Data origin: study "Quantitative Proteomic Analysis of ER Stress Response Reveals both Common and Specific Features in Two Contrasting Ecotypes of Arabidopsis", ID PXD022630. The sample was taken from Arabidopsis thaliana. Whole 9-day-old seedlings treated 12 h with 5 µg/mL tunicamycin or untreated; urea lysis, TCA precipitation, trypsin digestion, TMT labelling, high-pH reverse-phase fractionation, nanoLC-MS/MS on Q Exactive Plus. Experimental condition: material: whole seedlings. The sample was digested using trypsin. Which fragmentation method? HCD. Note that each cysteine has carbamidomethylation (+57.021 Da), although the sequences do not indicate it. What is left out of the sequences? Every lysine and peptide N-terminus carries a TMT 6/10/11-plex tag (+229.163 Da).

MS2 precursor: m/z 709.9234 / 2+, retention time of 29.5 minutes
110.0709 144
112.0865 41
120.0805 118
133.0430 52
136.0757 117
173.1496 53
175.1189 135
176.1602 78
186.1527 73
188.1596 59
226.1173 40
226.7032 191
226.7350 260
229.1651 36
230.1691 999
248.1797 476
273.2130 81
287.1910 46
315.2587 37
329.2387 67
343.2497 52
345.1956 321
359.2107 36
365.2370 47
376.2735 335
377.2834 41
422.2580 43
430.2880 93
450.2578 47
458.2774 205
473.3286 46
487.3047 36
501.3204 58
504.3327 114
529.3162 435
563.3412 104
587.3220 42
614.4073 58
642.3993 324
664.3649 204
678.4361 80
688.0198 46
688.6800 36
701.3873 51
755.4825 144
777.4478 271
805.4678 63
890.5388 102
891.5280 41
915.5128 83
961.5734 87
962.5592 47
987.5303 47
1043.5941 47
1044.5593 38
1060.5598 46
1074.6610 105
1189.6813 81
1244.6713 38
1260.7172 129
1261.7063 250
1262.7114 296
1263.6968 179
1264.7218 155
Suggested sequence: DLAILCQK
ID confidence: 0.99
Calculated mass: 1417.8369 Da
Mass error: -3.3 ppm
Matched intensity: 50%
Observed mass: 1417.832 Da
Residues whose order the peaks leave open: none
Peak assignments:
  230.1691 intact tag
  529.3162 b3
  376.2735 y1
  642.3993 b4
  345.1956 b1
  777.4478 y4
  458.2774 b2
  664.3649 y3
  755.4825 b5
  504.3327 y2
  1074.6610 y7
  890.5388 y5
  430.2880 a2
  961.5734 y6
  915.5128 b6
  614.4073 a4
  501.3204 a3
  133.0430 imm. C(cam)
  377.2834 y1 iso1
  891.5280 y5 iso1
  487.3047 y2-NH3